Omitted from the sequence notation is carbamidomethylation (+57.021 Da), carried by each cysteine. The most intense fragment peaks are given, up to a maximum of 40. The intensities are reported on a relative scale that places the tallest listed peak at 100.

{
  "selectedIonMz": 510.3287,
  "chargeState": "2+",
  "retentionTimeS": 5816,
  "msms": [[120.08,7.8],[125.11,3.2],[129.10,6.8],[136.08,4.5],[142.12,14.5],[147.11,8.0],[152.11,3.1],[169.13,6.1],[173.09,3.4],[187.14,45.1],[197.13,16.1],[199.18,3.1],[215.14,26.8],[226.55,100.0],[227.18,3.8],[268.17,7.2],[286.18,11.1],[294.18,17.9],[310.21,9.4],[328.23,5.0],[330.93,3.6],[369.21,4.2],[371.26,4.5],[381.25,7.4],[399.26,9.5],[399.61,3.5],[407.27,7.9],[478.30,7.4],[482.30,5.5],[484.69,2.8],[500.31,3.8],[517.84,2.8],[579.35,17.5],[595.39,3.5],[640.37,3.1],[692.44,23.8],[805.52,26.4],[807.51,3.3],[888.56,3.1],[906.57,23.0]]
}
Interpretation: ITLLTALFK
P(correct): 99%
Mods: none; Calculated monoisotopic mass: 1018.6427 Da; Share of listed intensity explained: 63%; Backbone bonds with an ion: 8 of 8; Neutral mass: 1018.643 Da
Fragment matches: {"187.14": "a2", "215.14": "b2", "805.52": "y7", "692.44": "y6", "906.57": "y8", "294.18": "y2", "579.35": "y5", "197.13": "b2-H2O", "286.18": "internal-LTA", "399.26": "internal-LLTA", "310.21": "b3-H2O", "147.11": "y1", "407.27": "y3", "120.08": "imm. F", "478.30": "y4", "268.17": "internal-LTA-H2O", "129.10": "y1-H2O", "328.23": "b3", "227.18": "internal-LL", "595.39": "b6-H2O", "173.09": "internal-TA", "888.56": "y8-H2O", "199.18": "internal-LL-CO"}

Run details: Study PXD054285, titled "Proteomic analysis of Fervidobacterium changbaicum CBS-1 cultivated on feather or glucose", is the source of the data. Sampled organism(s): Fervidobacterium changbaicum. Experimental condition: strain: CBS-1; genome: CP026721. Proteins were cut into peptides with trypsin. Analysis was carried out on Orbitrap Exploris 480.